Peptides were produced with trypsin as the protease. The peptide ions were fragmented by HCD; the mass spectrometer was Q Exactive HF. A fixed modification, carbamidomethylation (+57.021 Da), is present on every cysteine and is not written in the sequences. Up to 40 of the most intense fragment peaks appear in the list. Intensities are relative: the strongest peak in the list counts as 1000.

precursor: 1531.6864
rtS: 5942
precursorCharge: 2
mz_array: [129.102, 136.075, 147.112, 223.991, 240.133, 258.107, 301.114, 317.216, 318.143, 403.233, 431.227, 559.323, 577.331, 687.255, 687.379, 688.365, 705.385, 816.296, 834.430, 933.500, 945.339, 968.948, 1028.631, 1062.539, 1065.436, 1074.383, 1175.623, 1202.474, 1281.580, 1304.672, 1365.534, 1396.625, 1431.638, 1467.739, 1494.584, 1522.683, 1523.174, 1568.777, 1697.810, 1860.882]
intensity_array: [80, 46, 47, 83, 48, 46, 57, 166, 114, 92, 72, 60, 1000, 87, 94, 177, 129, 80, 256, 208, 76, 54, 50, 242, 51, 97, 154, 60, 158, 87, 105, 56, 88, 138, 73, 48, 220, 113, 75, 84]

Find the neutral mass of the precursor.
The value is 3061.358 Da, the product of (m/z − 1.00728) and 2.

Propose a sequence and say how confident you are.
AEAGGDGEEEEKYETYEIEVEQPYGLK (0.99)

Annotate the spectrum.
y1-H2O+ at 129.102, imm Y at 136.075, y1+ at 147.112, internal EQ at 258.107, internal AGGD at 301.114, y3+ at 317.216, internal PYG at 318.143, internal PYGL at 431.227, y5+ at 577.331, b8+ at 687.255, y6-NH3+ at 688.365, y6+ at 705.385, b9+ at 816.296, y7+ at 834.430, y8+ at 933.500, b10+ at 945.339, y9+ at 1062.539, b19++ at 1065.436, b11+ at 1074.383, y10+ at 1175.623, b12+ at 1202.474, y21++ at 1281.580, y11+ at 1304.672, b13+ at 1365.534, y25++ at 1431.638, y12+ at 1467.739, b14+ at 1494.584, p-H2O++ at 1522.683, p-NH3++ at 1523.174, y13+ at 1568.777, y14+ at 1697.810, y15+ at 1860.882

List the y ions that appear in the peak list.
y1, y3, y5, y6, y7, y8, y9, y10, y11, y12, y13, y14, y15, y21 and y25.

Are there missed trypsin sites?
No cut occurred after K12, so the count is 1.

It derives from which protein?
Protein MET1, chloroplastic (MET1, Q94BS2, Arabidopsis thaliana), residues 74 to 100; the same sequence is also encoded elsewhere (other genes: 1).